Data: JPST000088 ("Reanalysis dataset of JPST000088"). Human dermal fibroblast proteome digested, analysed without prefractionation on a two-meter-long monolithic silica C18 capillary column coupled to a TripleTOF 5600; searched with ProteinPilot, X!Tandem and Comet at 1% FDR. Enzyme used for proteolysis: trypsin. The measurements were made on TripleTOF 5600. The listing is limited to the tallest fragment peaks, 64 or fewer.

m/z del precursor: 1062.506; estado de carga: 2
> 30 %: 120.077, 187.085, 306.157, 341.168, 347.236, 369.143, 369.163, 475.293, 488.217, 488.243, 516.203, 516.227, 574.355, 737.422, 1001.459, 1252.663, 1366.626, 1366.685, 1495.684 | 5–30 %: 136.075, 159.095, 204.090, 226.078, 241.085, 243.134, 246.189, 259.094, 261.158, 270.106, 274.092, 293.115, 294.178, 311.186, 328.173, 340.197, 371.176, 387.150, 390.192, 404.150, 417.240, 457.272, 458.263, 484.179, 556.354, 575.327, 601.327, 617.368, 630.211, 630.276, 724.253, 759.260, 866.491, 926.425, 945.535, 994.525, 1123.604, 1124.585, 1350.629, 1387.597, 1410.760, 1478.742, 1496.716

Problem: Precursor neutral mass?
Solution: Using (m/z − 1.00728) × 2, the mass is 2122.997 Da.

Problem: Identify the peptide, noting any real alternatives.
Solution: [Gln->pyro-Glu]-QAWFIENEEQEYVQTVK
Estimated confidence: 0.99

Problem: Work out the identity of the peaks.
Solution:
- b3, 369.163
- int EEQ-18, 369.143
- b4, 516.227
- y6, 737.422
- y5, 574.355
- y4, 475.293
- y12, 1495.684
- y11, 1366.626
- imm Y, 136.075
- imm W, 159.095
- y4-17, 458.263
- y8, 994.525
- int EEQ, 387.150
- y4-18, 457.272
- y5-18, 556.354
- b11, 1387.597

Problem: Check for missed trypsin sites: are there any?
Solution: It has none.